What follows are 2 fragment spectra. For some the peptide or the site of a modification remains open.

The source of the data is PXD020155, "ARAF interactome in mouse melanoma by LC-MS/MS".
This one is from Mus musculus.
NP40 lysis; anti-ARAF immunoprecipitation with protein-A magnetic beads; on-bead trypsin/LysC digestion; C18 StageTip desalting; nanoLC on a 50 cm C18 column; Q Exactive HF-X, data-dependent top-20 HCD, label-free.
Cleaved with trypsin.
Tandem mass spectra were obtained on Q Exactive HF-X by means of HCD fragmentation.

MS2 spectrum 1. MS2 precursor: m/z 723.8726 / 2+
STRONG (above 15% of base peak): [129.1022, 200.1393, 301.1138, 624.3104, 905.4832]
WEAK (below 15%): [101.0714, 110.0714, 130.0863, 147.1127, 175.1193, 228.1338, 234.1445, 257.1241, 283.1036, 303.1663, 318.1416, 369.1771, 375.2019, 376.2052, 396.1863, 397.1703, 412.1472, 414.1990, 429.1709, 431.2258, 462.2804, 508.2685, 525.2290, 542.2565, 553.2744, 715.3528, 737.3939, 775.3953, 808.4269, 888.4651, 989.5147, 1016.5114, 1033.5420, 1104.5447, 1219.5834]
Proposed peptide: LN(+0.98)GQQPALASQYR
ID confidence: likely
Also possible: LNGQ(+0.98)QPALASQYR, long shot
The doubt is over which residue is modified.
Fragment assignments for the first candidate: 905.4832 y8, 624.3104 y5, 301.1138 int N(+0.98)GQ, 1033.5420 y9, 553.2744 y4, 414.1990 b4, 429.1709 int N(+0.98)GQQ, 888.4651 y8-NH3, 737.3939 y6, 808.4269 y7, 542.2565 b5, 175.1193 y1, 715.3528 parent-NH3^2+, 1016.5114 y9-NH3, 525.2290 b5-NH3, 101.0714 Imm-Q, 396.1863 b4-H2O, 397.1703 b4-NH3, 257.1241 int QQ, 508.2685 y9-H2O^2+

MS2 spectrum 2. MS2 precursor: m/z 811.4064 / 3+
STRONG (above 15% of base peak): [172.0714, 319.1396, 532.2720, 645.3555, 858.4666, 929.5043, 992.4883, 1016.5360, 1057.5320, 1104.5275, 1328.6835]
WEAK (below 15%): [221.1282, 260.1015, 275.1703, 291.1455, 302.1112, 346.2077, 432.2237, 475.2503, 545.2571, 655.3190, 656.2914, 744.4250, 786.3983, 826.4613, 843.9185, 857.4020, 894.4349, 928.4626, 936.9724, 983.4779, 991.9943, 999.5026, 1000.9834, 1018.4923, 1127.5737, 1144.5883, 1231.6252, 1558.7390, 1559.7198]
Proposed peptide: NGFIQSVKDDPSQSANVLGEAQK
ID confidence: likely
Also possible: none found
Fragment assignments: 319.1396 b3, 645.3555 y6, 532.2720 y5, 1016.5360 y10, 858.4666 y8, 1328.6835 y13, 929.5043 y9, 172.0714 b2, 1104.5275 b10, 992.4883 y19-NH3^2+, 1057.5320 y20^2+, 346.2077 y3, 744.4250 y7, 936.9724 y18^2+, 432.2237 b4, 1127.5737 y11-NH3, 302.1112 b3-NH3, 843.9185 y16^2+, 1144.5883 y11, 291.1455 a3, 999.5026 y10-NH3, 928.4626 y18-NH3^2+, 1231.6252 y12, 894.4349 b17^2+, 1558.7390 y15, 475.2503 y4, 991.9943 y19-H2O^2+, 275.1703 y2